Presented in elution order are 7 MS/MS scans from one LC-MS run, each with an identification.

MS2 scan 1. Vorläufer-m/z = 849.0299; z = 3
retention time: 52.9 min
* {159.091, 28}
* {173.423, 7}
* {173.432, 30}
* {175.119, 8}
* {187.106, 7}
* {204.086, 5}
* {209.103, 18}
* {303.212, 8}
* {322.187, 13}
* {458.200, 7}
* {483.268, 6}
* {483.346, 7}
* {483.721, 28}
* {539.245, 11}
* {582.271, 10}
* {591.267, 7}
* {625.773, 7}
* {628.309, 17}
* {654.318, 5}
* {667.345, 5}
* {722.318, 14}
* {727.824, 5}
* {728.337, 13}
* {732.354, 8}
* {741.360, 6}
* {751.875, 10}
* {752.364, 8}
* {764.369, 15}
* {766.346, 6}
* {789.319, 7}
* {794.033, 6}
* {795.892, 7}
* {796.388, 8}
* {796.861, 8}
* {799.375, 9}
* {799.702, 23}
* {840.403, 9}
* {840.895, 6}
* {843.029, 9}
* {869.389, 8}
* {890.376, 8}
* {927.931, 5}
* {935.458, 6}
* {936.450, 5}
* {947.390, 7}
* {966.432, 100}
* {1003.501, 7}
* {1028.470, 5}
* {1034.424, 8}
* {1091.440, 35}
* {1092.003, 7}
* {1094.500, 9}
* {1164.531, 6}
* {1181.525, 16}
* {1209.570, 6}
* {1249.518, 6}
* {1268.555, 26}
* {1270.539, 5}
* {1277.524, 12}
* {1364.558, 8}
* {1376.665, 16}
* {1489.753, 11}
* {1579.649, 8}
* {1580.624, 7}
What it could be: {"ERGDAVC[+58.0055]TGSGWSSQPFC[+58.0055]EEKR": "90%"}
Fragment ions: 966.432: y7 | 1091.440: b11 | 159.091: imm(W) | 483.721: y7++ | 1268.555: y10 | 628.309: b6 | 1181.525: y9 | 722.318: y5 | 1277.524: b12 | 539.245: y8-NH3++ | 1094.500: y8 | 843.029: precursor-H2O+++ | 303.212: y2 | 175.119: y1 | 890.376: b8 | 869.389: y6 | 1034.424: b10 | 1579.649: b15 | 1364.558: b13 | 789.319: b7 | 947.390: b9 | 625.773: y10-H2O++ | 591.267: y9++ | 458.200: b4 | 1249.518: a12 | 727.824: y11++

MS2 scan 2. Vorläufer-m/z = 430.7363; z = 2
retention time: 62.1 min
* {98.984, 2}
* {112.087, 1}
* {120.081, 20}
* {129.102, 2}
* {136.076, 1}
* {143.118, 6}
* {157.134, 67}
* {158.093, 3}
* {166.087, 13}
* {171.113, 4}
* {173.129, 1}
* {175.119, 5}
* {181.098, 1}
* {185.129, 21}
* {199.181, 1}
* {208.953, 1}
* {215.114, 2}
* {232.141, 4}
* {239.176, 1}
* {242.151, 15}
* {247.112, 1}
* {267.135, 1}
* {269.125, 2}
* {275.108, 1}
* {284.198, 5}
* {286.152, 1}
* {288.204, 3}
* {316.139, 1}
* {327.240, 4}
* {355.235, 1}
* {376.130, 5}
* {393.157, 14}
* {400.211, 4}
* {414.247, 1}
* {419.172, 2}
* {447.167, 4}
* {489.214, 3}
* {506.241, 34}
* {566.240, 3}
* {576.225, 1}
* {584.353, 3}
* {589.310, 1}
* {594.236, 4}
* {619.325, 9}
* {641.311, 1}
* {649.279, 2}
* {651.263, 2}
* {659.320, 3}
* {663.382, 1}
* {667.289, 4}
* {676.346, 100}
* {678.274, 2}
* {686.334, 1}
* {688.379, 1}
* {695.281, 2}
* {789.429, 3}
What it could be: {"ALGLLC[+58.0055]GR": "90%"}
Fragment ions: 676.346: y6 | 157.134: a2 | 506.241: y4 | 185.129: b2 | 242.151: b3 | 393.157: y3 | 619.325: y5 | 143.118: int LG-CO | 175.119: y1 | 376.130: y3-NH3 | 284.198: int LGL | 232.141: y2 | 171.113: int LG | 327.240: a4 | 158.093: y1-NH3 | 659.320: y6-NH3 | 789.429: y7 | 489.214: y4-NH3 | 215.114: y2-NH3 | 247.112: int LC[+58.0055]-CO | 112.087: imm(R-NH3) | 275.108: int LC[+58.0055] | 355.235: b4

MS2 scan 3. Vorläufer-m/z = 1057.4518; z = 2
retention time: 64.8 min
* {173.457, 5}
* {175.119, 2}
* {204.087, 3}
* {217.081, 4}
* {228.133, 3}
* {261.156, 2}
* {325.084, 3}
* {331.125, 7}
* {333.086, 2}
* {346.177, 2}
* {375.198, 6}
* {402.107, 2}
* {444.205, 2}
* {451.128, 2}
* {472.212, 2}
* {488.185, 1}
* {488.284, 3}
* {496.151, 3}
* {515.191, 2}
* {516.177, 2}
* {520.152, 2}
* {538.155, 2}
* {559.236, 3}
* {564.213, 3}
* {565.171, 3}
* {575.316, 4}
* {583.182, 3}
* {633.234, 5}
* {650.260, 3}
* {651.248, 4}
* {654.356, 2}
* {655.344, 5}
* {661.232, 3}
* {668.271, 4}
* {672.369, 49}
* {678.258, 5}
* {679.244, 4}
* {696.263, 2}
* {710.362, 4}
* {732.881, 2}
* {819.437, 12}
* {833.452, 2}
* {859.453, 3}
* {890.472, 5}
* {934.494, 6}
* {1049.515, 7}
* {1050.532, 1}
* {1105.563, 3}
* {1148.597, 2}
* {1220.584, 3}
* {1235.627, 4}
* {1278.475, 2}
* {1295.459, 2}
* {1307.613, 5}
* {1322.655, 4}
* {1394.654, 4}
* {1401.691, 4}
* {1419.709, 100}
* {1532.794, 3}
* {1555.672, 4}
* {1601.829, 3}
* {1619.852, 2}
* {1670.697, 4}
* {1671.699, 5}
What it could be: {"SENLDC[+58.0055]SSDSQAFPSLNNK": "90%"}
Fragment ions: 672.369: y6 | 819.437: y7 | 331.125: b3 | 375.198: y3 | 890.472: y8 | 655.344: y6-NH3 | 1671.699: y15 isotope | 1307.613: y12 | 1555.672: y14 | 217.081: b2 | 1670.697: y15 | 1394.654: y13 | 575.316: y5 | 1105.563: y10 | 488.284: y4 | 559.236: b5 | 1220.584: y11 | 654.356: y6-H2O | 444.205: b4 | 1295.459: b12 | 261.156: y2

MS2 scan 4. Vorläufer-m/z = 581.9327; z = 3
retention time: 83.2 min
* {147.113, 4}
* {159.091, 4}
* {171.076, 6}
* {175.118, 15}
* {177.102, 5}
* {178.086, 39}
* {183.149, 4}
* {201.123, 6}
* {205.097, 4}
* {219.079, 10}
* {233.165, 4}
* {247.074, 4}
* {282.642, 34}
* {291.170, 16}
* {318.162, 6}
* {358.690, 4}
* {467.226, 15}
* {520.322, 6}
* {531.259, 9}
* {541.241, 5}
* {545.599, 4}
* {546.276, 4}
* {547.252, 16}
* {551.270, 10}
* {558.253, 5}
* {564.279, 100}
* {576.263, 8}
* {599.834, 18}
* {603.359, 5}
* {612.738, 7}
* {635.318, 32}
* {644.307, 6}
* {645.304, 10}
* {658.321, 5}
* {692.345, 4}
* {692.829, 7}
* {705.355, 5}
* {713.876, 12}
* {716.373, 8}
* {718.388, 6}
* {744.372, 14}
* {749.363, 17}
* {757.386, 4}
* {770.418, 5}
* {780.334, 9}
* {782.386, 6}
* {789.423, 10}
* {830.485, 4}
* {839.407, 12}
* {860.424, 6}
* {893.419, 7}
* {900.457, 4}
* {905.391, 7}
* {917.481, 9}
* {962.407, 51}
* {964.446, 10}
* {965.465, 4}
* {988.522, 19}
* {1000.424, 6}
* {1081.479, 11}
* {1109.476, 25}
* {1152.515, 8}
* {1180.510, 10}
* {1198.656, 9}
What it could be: {"DMIREVC[+58.0055]GFAPYER": "90%"}
Fragment ions: 564.279: y4 | 962.407: b8 | 282.642: y4++ | 635.318: y5 | 1109.476: b9 | 749.363: y12++ | 547.252: y4-NH3 | 467.226: y3 | 175.118: y1 | 744.372: b6 | 839.407: y7 | 1081.479: y9-H2O | 219.079: a2 | 645.304: b5 | 1180.510: b10 | 1152.515: a10 | 576.263: precursor-NH3+++ | 716.373: a6 | 905.391: b7 | 692.829: y11++ | 1000.424: y8 | 782.386: y6 | 318.162: y5++ | 541.241: y9-H2O++ | 177.102: int GF-CO | 247.074: b2 | 205.097: int GF | 546.276: y4-H2O

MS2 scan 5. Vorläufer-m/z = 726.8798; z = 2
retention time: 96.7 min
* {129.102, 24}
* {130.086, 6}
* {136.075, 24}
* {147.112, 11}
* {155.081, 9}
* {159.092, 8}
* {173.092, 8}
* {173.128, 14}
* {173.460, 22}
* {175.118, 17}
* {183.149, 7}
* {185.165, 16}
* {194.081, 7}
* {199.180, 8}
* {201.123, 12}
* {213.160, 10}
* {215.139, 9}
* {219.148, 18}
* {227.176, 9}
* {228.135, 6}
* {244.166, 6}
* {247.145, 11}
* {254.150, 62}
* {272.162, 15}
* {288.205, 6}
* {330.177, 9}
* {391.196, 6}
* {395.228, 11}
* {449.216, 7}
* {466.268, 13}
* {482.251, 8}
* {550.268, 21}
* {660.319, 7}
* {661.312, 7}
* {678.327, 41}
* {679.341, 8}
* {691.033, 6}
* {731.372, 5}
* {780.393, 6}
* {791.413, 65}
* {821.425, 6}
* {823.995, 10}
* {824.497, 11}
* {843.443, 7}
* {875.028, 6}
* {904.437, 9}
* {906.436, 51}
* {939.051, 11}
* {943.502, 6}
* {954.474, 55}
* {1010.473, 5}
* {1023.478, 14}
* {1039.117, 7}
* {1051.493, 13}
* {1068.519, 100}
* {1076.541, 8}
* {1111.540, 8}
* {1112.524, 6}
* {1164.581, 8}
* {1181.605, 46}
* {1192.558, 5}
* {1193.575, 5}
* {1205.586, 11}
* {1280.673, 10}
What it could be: {"ATVLNYLQTC[+58.0055]IR": "90%"}
Fragment ions: 1068.519: y8 | 791.413: y6 | 254.150: b3-H2O | 954.474: y7 | 1181.605: y9 | 678.327: y5 | 136.075: imm(Y) | 550.268: y4 | 175.118: y1 | 185.165: int VL-CO | 272.162: b3 | 173.128: int TV-CO | 1051.493: y8-NH3 | 201.123: int TV | 1280.673: y10 | 213.160: int VL | 155.081: b2-H2O | 1164.581: y9-NH3 | 679.341: y5 isotope | 173.092: b2 | 449.216: y3 | 660.319: y5-H2O | 391.196: int LNY | 228.135: int LN | 288.205: y2 | 244.166: a3

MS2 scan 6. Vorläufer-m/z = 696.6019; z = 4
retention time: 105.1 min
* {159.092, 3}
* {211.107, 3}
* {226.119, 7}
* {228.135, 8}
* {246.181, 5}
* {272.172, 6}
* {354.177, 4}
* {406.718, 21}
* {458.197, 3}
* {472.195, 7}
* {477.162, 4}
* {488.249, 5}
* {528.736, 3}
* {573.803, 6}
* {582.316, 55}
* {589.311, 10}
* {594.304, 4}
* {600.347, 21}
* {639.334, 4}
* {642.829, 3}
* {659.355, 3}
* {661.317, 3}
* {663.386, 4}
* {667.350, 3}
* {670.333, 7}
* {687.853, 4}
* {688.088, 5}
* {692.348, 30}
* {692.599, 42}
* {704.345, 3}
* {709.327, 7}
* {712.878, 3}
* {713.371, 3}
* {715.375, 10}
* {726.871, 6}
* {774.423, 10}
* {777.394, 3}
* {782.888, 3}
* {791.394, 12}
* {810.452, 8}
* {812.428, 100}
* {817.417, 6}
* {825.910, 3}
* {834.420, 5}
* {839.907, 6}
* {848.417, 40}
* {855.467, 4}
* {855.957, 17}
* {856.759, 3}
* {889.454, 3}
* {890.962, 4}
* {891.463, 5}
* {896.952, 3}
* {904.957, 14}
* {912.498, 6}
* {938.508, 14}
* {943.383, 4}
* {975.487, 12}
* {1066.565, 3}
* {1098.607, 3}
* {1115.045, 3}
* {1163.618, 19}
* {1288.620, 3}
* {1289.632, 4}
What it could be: {"KLQC[+58.0055]KPFSWYLENIYPDSQIPR": "90%"}
Fragment ions: 812.428: y7 | 692.599: precursor-NH3++++ isotope | 848.417: b13++ | 692.348: precursor-NH3++++ | 600.347: y5 | 406.718: y7++ | 904.957: b14++ | 975.487: y8 | 791.394: b12++ | 715.375: y6 | 228.135: int NI | 670.333: b10++ | 272.172: y2 | 839.907: b13-NH3++ | 726.871: b11++ | 488.249: y8++ | 659.355: b5 | 159.092: imm(W) | 782.888: b12-NH3++

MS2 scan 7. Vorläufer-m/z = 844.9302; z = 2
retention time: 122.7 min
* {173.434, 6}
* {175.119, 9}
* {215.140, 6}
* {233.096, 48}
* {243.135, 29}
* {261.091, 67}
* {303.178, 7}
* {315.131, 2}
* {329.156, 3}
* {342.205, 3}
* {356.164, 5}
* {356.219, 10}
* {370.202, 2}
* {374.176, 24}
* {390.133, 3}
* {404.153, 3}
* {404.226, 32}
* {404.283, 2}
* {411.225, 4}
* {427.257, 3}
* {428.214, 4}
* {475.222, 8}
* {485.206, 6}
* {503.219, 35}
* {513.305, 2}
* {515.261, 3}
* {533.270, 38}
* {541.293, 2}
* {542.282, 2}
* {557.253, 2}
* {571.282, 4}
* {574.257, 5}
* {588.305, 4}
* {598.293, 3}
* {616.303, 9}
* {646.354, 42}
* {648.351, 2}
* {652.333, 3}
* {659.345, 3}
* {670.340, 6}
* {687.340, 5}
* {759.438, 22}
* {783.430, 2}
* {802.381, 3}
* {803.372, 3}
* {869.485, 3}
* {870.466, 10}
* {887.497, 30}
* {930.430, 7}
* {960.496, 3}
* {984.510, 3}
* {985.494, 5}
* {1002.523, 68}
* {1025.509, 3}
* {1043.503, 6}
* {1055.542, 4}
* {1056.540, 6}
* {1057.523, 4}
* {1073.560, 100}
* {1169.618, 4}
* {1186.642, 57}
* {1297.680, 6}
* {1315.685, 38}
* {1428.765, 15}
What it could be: {"C[+58.0055]VLELADQILETQR": "90%"}
Fragment ions: 1073.560: y9 | 1002.523: y8 | 261.091: b2 | 1186.642: y10 | 233.096: a2 | 646.354: y5 | 1315.685: y11 | 533.270: y4 | 503.219: b4 | 404.226: y3 | 887.497: y7 | 243.135: int LE | 374.176: b3 | 759.438: y6 | 1428.765: y12 | 356.219: int LEL | 870.466: y7-NH3 | 175.119: y1 | 616.303: b5 | 475.222: a4 | 930.430: b8 | 303.178: y2 | 1056.540: y9-NH3 | 1043.503: b9 | 215.140: int LE-CO | 485.206: b4-H2O | 1297.680: y11-H2O | 356.164: b3-H2O | 687.340: b6 | 985.494: y8-NH3 | 588.305: a5 | 1169.618: y10-NH3 | 1055.542: y9-H2O | 428.214: int LADQ | 515.261: y4-H2O | 869.485: y7-H2O | 659.345: a6 | 984.510: y8-H2O | 427.257: int LELA | 342.205: int VLE | 598.293: b5-H2O | 1025.509: b9-H2O | 315.131: int ADQ

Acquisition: Taxon: Mus musculus. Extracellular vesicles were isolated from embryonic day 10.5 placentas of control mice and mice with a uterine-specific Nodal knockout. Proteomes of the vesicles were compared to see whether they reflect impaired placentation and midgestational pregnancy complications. EVs from digested placenta isolated by size exclusion chromatography; proteins stacked in SDS-PAGE gel band, reduced, alkylated, trypsin digested; nanoLC EASY-Spray C18, 3 h gradient, Orbitrap Fusion, HCD. Sample details: material: placental extracellular vesicles; time: embryonic day 10.5; extract: size exclusion chromatography EVs, gel band. The proteins underwent trypsin digestion. Run on Orbitrap Fusion.